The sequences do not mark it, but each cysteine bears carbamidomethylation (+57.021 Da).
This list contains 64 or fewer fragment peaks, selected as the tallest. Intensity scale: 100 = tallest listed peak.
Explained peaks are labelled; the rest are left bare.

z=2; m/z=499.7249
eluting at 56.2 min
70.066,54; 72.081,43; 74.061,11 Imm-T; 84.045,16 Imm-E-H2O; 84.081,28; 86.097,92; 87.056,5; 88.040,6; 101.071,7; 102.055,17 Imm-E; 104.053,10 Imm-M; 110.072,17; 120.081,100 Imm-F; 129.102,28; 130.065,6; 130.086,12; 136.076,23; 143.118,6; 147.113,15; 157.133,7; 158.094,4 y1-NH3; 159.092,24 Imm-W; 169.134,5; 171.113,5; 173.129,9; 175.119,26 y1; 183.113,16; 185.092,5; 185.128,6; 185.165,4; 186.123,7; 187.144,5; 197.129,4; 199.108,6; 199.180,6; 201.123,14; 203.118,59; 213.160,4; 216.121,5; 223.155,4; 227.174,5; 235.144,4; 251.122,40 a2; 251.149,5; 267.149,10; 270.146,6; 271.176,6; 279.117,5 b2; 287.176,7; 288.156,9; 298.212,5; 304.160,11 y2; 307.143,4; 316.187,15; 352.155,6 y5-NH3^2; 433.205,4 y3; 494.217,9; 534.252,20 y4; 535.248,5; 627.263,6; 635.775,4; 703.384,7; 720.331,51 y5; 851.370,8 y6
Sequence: FMWTEER
Assignment confidence: 99%
Modified residues: none; Intensity explained: 36%; Bonds covered: 6 of 6; Precursor neutral mass: 997.435 Da; Order not fixed by the main ion series: none

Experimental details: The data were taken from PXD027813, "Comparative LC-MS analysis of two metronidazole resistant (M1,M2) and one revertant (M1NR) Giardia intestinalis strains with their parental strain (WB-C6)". Sample origin: Giardia lamblia ATCC 50803. Recorded for this sample: material: trophozoite cells; medium: TYI-S-33; strain: WB-C6; genotype: parental, metronidazole sensitive. The proteins had been digested by trypsin. The instrument was Q Exactive Plus, and the fragmentation method was HCD.